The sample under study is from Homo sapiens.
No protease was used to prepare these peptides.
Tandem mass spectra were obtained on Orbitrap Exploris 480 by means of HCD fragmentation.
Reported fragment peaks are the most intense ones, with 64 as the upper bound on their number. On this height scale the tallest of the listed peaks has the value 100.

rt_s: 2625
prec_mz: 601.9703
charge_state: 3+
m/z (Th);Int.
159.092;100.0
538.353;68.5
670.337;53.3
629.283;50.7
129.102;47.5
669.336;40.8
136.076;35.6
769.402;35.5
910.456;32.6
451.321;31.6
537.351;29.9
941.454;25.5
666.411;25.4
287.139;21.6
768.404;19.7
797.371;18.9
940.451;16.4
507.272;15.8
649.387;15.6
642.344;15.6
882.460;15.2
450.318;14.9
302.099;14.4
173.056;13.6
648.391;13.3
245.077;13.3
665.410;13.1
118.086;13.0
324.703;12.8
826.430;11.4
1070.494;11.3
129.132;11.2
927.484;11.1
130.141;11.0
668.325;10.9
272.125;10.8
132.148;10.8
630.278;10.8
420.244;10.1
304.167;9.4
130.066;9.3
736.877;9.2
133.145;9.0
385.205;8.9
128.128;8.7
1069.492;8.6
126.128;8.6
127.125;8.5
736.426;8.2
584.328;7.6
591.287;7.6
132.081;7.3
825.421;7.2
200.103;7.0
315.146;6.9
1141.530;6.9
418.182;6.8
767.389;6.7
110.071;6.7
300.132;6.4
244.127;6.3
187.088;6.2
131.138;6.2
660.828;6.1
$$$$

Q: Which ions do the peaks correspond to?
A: {"y1": 118.086, "y2": 304.167, "b3": 418.182, "b5": 629.283, "b5²⁺": 315.146, "b7": 797.371, "b8": 910.456, "b12²⁺": 669.336, "b12-NH3²⁺": 660.828, "a8": 882.460, "int. NGQ": 300.132, "imm. Y": 136.076, "imm. W": 159.092}

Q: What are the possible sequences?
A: C(cam)RTPNPALKNGQYWV
ID confidence: confident, 99%

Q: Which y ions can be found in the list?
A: y1 and y2.

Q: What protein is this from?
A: Chondroitin sulfate proteoglycan 4 (CSPG4, Q6UVK1), residues 2308 to 2322.